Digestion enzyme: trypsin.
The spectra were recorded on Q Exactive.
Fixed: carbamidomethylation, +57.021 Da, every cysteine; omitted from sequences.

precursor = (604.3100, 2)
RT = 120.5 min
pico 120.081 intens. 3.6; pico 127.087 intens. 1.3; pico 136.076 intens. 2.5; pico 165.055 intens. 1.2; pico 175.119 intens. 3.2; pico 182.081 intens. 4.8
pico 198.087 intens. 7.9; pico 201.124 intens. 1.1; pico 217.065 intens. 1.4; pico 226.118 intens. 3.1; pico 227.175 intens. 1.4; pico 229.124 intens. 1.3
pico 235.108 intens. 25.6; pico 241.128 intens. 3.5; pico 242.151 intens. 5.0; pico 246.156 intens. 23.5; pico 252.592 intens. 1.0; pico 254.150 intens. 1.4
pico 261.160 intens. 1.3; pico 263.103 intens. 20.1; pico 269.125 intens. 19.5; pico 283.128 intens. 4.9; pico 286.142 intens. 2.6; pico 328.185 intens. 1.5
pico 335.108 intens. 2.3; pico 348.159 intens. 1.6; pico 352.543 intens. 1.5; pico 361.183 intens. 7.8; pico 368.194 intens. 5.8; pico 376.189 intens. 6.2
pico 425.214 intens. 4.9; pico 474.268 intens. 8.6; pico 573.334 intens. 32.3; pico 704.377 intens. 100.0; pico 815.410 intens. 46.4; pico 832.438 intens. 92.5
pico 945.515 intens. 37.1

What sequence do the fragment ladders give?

A neutral mass of 1206.605 Da follows from the precursor at m/z 604.3100 with charge 2+.

Stepping through the y ions from the C-terminus, beginning from water plus a proton (19.018):
y1 175.119: +156.101 = R
y2 246.156: +71.037 = A
y3 361.183: +115.027 = D
y4 474.268: +113.085 = L/I
y5 573.334: +99.066 = V
y6 704.377: +131.043 = M
y7 832.438: +128.061 = Q
y8 945.515: +113.077 = L/I
From the end of the y ladder to the whole peptide (MH+): 262.10 = possibly D + F, or M + M

Reading the b ions from the N-terminus, with a proton (1.007) as the start:
b2 263.103: +262.096 = possibly D + F, or M + M
b3 376.189: +113.086 = L/I

Together the steps give [gap 262.096]LQMVLDAR, with each open stretch written as its mass. I and L are not distinguished.

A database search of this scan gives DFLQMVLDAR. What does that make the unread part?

262.096: DF, 262.095 by calculation
Calculated mass 1206.607 Da; observed 1206.605 Da.

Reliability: near certain
Assignments: y1+ at 175.119, y2+ at 246.156, y3+ at 361.183, y4+ at 474.268, y5+ at 573.334, y6+ at 704.377, y7+ at 832.438, y8+ at 945.515, b2+ at 263.103, b3+ at 376.189, y7-NH3+ at 815.410, a2+ at 235.108, int LQ at 242.151, int FL at 261.160, int VLD at 328.185, imm(F) at 120.081